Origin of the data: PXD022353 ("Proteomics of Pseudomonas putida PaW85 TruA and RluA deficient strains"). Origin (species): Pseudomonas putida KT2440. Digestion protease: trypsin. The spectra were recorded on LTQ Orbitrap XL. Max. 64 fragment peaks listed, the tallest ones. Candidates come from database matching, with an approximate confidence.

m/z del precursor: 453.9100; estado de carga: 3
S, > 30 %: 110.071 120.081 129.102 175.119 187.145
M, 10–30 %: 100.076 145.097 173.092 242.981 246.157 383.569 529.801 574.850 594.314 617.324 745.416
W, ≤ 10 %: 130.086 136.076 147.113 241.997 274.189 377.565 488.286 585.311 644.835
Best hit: ATEEAIKELQ(+0.98)AR [98%]
Modified residues: deamidation on Q10; Chemical formula: C57H98N16O22; Monoisotopic mass: 1358.7042 Da; Error: +2.9 ppm; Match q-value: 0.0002; Protein's organism: Pseudomonas putida; Order taken from the database: E4-I6, L9-Q10
Marked peaks: 145.097 (a(2)), 173.092 (b(2)), 175.119 (y(1)), 246.157 (y(2)), 488.286 (y(4)), 529.801 (y(9)++), 585.311 (y(10)-H2O++), 594.314 (y(10)++), 617.324 (y(5)), 644.835 (y(11)++), 745.416 (y(6))